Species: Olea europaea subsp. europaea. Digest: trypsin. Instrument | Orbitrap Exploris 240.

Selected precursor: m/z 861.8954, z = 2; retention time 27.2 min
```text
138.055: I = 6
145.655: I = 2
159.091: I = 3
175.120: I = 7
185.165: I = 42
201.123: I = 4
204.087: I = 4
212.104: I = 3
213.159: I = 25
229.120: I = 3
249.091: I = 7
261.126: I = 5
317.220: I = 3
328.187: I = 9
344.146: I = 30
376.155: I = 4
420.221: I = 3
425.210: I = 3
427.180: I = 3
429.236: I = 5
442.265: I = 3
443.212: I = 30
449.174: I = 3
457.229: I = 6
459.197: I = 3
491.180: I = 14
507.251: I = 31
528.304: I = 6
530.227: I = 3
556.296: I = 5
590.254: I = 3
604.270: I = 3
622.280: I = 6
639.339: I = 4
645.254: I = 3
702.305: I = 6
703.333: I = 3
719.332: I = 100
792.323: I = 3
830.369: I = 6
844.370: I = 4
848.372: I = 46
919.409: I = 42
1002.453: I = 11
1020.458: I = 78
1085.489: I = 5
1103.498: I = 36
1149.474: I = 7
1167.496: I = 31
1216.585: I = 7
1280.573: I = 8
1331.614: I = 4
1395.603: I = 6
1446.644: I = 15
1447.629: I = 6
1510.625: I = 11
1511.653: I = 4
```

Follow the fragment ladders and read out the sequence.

At charge 2+, a precursor m/z of 861.8954 gives a neutral mass of 1721.776 Da.

y series, C-terminal residue first, counted from water plus a proton (19.018):
y1 175.120: +156.102 = R
y ion 420.221: +245.101 = a mass that would fit M + N
y ion 507.251: +87.030 = S
y ion 622.280: +115.029 = D
y ion 719.332: +97.052 = P
y ion 848.372: +129.040 = E
y ion 919.409: +71.037 = A
y ion 1020.458: +101.049 = T
y ion 1167.496: +147.038 = M(+15.99)
y ion 1280.573: +113.077 = L/I
y ion 1395.603: +115.030 = D
y ion 1510.625: +115.022 = D
From the last y ion to the intact peptide (MH+): 212.16 = a mass that would fit L/I + V

We read the b series from the N-terminus, starting from a proton (1.007):
b2 213.159: +212.152 = a mass that would fit L/I + V
b3 328.187: +115.028 = D
b4 443.212: +115.025 = D
b5 556.296: +113.084 = L/I
b6 703.333: +147.037 = M(+15.99)

Together the steps give {212.152}DDLM[Oxidation]TAEPDS{245.101}R, with each open stretch written as its mass. L is written for L/I.

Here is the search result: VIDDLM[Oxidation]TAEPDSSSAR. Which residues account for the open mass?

VI weighs 212.152, for the gap of 212.152.
SSA weighs 245.101, for the gap of 245.101.
Whole peptide: calculated 1721.778 Da, measured 1721.776.

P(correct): 0.99
Peak annotations: 175.120 [y1], 185.165 [a2], 201.123 [internal ID-CO], 213.159 [b2], 229.120 [internal ID], 249.091 [internal M[Oxidation]T], 261.126 [internal LM[Oxidation]], 328.187 [b3], 344.146 [internal IDD], 376.155 [internal DLM[Oxidation]], 420.221 [y4], 443.212 [b4], 457.229 [internal IDDL], 491.180 [internal DDLM[Oxidation]], 507.251 [y5], 528.304 [a5], 556.296 [b5], 604.270 [y6-H2O], 622.280 [y6], 702.305 [y7-NH3], 703.333 [b6], 719.332 [y7], 830.369 [y8-H2O], 848.372 [y8], 919.409 [y9], 1002.453 [y10-H2O], 1020.458 [y10], 1103.498 [y11-CH4SO], 1149.474 [y11-H2O], 1167.496 [y11], 1216.585 [y12-CH4SO], 1280.573 [y12], 1331.614 [y13-CH4SO], 1395.603 [y13], 1510.625 [y14]